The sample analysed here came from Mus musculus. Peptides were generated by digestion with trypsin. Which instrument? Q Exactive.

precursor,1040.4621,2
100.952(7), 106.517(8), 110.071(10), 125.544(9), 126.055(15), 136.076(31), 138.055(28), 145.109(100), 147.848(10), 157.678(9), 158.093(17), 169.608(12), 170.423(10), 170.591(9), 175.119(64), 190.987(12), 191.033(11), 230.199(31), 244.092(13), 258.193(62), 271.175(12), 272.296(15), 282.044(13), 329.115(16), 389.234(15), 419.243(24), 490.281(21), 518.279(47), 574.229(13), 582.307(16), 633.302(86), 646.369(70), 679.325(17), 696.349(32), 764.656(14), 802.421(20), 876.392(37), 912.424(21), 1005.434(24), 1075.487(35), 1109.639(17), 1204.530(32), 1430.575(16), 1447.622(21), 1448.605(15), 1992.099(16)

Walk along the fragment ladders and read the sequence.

With m/z 1040.4621 and charge 2+, the precursor has a neutral mass of 2078.910 Da.

y-ion series, C-terminus onward, starting at 19.018 (water plus a proton):
y1 175.119: +156.101 = R
y3 419.243: +244.124 = a gap that may be F + P, or L/I + M (this step gives no order)
y4 582.307: +163.064 = Y
y5 696.349: +114.042 = N
y7 912.424: +216.075 = a gap that may be D + T, or E + S (this step gives no order)
y8 1075.487: +163.063 = Y
y9 1204.530: +129.043 = E
y11 1447.622: +243.092 = a gap that may be D + Q, or E + N, or G + W (this step gives no order)
Step from the last y ion to MH+: 632.29 = a stretch of undetermined residues

Reading the b ions from the N-terminus, with a proton (1.007) as the start:
b1 258.193: +257.186 = L/I with the terminal +144.10
b2 389.234: +131.041 = M
b3 518.279: +129.045 = E
b4 633.302: +115.023 = D
b6 876.392: +243.090 = a gap that may be D + Q, or E + N, or G + W (this step gives no order)
b7 1005.434: +129.042 = E

Together the steps give (+144.10)-LMED<gap 243.090>EY<gap 216.075>NY<gap 244.124>R, with each open stretch written as its mass. Mass does not tell L from I, so L stands for either.

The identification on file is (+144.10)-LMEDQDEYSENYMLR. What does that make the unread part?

The gap of 243.090 is QD, calculated 243.086.
The gap of 216.075 is SE, calculated 216.075.
The gap of 244.124 is ML, calculated 244.125.
Peptide mass: 2078.905 Da (calculated).

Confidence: confident, 99%
Ions assigned: 136.076 -> immonium Y; 145.109 -> cleaved tag; 158.093 -> y1-NH3; 175.119 -> y1; 230.199 -> a1; 244.092 -> DQ internal; 258.193 -> b1; 271.175 -> y2-NH3; 389.234 -> b2; 419.243 -> y3; 490.281 -> a3; 518.279 -> b3; 582.307 -> y4; 633.302 -> b4; 679.325 -> y5-NH3; 696.349 -> y5; 876.392 -> b6; 912.424 -> y7; 1005.434 -> b7; 1075.487 -> y8; 1204.530 -> y9; 1447.622 -> y11